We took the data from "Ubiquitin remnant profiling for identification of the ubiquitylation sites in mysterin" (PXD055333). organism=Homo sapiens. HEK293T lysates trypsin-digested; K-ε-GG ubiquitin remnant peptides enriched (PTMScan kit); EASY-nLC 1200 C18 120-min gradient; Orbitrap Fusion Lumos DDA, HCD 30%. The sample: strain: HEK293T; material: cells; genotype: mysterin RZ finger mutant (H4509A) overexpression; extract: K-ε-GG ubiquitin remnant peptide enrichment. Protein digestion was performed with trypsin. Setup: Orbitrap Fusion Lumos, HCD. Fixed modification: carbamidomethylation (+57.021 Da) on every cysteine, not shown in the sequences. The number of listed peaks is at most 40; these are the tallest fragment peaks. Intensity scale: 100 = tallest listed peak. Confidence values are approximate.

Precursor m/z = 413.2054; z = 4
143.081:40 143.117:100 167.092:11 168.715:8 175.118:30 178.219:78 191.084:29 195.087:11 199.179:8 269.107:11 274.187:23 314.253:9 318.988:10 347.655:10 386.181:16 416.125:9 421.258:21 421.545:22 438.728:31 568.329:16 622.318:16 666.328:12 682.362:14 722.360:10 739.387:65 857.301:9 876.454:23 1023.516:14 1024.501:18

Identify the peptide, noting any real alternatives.
GLSMHTFHGNFFVR (99%)

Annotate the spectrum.
a2: 143.117
internal HG-CO: 167.092
y1: 175.118
internal HG: 195.087
internal MH: 269.107
y2: 274.187
internal HTF: 386.181
y3: 421.258
y7^2: 438.728
y4: 568.329
y10-H2O^2: 622.318
y5: 682.362
y6-NH3: 722.360
y6: 739.387
y7: 876.454
y8: 1023.516

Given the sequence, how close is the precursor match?
Error in ppm: -0.5 (calculated m/z 413.2056).